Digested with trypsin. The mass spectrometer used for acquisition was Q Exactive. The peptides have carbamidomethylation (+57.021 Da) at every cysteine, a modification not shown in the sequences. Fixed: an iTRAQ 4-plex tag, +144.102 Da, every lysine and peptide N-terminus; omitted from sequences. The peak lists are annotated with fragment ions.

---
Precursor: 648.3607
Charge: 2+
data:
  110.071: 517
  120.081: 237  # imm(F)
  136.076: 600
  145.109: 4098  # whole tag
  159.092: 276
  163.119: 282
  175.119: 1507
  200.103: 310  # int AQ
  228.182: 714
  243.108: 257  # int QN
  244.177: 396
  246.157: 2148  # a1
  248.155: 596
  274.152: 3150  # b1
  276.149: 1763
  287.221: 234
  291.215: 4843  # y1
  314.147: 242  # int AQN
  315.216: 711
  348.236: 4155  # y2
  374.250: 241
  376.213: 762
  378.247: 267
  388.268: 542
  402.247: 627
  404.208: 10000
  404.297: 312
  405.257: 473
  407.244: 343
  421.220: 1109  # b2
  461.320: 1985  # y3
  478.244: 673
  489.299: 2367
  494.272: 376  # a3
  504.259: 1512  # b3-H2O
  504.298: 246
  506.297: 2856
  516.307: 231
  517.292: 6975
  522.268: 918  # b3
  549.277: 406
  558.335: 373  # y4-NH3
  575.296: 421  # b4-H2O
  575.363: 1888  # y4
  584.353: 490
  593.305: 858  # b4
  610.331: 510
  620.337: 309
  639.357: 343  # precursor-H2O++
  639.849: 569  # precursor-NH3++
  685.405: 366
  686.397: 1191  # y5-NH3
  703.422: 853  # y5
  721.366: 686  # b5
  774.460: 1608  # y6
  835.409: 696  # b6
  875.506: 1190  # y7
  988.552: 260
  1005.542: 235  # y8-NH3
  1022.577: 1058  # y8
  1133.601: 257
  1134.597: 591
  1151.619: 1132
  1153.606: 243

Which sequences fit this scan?
EFTAQNLGK (99%)